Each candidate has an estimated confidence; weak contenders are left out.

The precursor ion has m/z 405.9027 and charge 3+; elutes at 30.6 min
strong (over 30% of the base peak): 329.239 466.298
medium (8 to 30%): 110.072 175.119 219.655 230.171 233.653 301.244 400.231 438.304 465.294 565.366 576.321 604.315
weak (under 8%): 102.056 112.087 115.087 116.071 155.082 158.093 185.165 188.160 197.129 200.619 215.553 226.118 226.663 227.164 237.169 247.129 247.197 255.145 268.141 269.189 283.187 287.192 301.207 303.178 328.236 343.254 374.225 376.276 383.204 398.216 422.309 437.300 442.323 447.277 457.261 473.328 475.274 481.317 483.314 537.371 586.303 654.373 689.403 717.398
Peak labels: 604.315 -> b4; 400.231 -> y4; 230.171 -> whole tag; 576.321 -> a4; 175.119 -> y1; 158.093 -> y1-NH3; 303.178 -> y3; 475.274 -> b3; 383.204 -> y4-NH3; 717.398 -> b5; 447.277 -> a3; 689.403 -> a5; 200.619 -> y4^2+; 457.261 -> b3-H2O; 374.225 -> b2; 102.056 -> imm E; 112.087 -> imm R-NH3; 287.192 -> b1; 226.118 -> int(PGA); 586.303 -> b4-H2O
Proposed peptide: [TMT6plex]-GSTELVPGAR
P(correct): 99%
Modifications: a TMT 6/10/11-plex tag on the N-terminus
Calculated mass: 1214.6822 Da
Bond coverage: 8 of 9
Protein match: Titin (Ttn, A2ASS6)
Organism: Mus musculus
Precursor neutral mass: 1214.686 Da

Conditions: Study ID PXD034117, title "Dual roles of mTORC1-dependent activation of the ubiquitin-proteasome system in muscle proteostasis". Sample: Mus musculus. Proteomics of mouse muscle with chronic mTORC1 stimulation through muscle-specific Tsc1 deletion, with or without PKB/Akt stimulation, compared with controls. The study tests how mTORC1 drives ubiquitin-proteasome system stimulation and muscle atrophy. Experimental condition: material: skeletal muscle. Proteins were proteolysed with trypsin. Instrument used: Q Exactive HF.